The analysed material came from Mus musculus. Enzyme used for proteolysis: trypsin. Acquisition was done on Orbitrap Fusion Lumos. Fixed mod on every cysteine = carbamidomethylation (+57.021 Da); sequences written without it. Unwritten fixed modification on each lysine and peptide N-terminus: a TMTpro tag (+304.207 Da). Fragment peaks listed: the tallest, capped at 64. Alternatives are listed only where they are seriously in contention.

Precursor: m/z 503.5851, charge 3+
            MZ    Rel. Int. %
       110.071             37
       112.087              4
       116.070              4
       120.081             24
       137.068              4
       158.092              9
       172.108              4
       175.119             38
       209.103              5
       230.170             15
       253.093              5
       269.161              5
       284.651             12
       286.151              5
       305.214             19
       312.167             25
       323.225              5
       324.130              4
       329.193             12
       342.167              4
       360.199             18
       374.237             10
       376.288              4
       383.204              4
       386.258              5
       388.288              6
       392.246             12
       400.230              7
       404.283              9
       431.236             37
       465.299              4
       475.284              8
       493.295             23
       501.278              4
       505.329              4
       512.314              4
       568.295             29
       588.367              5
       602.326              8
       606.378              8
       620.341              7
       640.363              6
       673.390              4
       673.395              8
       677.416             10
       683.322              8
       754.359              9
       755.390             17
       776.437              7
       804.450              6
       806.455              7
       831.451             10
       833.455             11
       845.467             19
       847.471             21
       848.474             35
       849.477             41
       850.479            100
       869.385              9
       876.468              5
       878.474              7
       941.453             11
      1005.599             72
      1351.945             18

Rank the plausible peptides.
STFDADHAGQR (firm)

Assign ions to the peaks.
mz,ion
175.119,y1
360.199,y3
431.236,y4
568.295,y5
284.651,y5++
683.322,y6
342.167,y6++
754.359,y7
869.385,y8
392.246,b1
493.295,b2
640.363,b3
755.390,b4
941.453,b6
158.092,y1-NH3
286.151,y2-NH3
475.284,b2-H2O
465.299,a2
324.130,ADH internal
110.071,imm H
112.087,imm R-NH3
120.081,imm F
305.214,whole tag

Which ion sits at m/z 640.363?
m/z 640.363 is due to b3, that is, the first 3 residues (STF), charge 1+.